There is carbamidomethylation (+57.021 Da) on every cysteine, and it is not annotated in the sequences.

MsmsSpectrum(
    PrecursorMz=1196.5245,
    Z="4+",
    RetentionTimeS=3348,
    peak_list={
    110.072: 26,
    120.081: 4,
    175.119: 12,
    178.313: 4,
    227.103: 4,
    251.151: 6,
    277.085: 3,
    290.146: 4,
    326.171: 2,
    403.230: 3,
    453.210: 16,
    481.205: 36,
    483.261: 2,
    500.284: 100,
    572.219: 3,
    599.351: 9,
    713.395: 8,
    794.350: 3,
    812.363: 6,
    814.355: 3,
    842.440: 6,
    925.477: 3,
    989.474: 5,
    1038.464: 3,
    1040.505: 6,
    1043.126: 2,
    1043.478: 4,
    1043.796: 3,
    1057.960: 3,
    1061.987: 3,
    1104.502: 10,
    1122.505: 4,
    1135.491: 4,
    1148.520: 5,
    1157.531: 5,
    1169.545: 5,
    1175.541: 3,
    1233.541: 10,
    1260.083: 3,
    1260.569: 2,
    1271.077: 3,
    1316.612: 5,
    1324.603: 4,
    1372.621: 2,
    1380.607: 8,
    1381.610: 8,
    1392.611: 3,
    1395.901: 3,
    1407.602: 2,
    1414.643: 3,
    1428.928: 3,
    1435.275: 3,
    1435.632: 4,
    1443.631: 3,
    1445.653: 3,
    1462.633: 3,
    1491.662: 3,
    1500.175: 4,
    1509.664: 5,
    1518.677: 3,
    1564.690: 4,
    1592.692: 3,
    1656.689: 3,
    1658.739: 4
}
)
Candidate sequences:
#1 DDLHPSFPEVSFFHSEENKAPESEELEM[+15.9949]EFEDM[+15.9949]ENVPLDR: 99%
Mods: oxidation on M28 and oxidation on M33 | Elemental formula: C207H300N50O77S2 | Calculated mass: 4782.0538 Da | Precursor mass error: +3.2 ppm | Intensity explained: 81% | Cleavages seen: 19 of 39 | From protein: Insulin receptor (INSR, P06213) | Stretches of unproven order: D1-H4, P5-F7, P8-E9, V10-F13, H14-N18, K19-A20, P21-E27
Matched peaks: immonium H = 110.072; immonium F = 120.081; y1 = 175.119; internal PE = 227.103; internal LH = 251.151; internal EM[+15.9949] = 277.085; y2 = 290.146; internal PEV = 326.171; y3 = 403.230; a4 = 453.210; b4 = 481.205; y4-NH3 = 483.261; y4 = 500.284; internal PESEE = 572.219; y5 = 599.351; y6 = 713.395; b7-H2O = 794.350; b7 = 812.363; y7 = 842.440; y8-CH4SO = 925.477; y8 = 989.474; b9 = 1038.464; y9-CH4SO = 1040.505; b27^3 = 1043.126; b18^2 = 1057.960; y9 = 1104.502; b20-H2O^2 = 1148.520; b20^2 = 1157.531; y10-CH4SO = 1169.545; y10 = 1233.541; y11-CH4SO = 1316.612; y11 = 1380.607; y11 13C = 1381.610; y12-CH4SO = 1445.653; y12 = 1509.664; b13 = 1518.677; y13-CH4SO = 1592.692; y13 = 1656.689

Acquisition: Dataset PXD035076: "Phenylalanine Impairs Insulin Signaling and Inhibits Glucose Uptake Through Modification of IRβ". The sample under study is from Homo sapiens. The sample: strain: HepG2; material: cells; genotype: ectopic expression of FLAG-tagged insulin receptor; extract: anti-FLAG immunoprecipitation of insulin receptor, on-bead trypsin digest. Enzymatic digestion was performed using trypsin. Instrument = Orbitrap Fusion Lumos; fragmentation = HCD.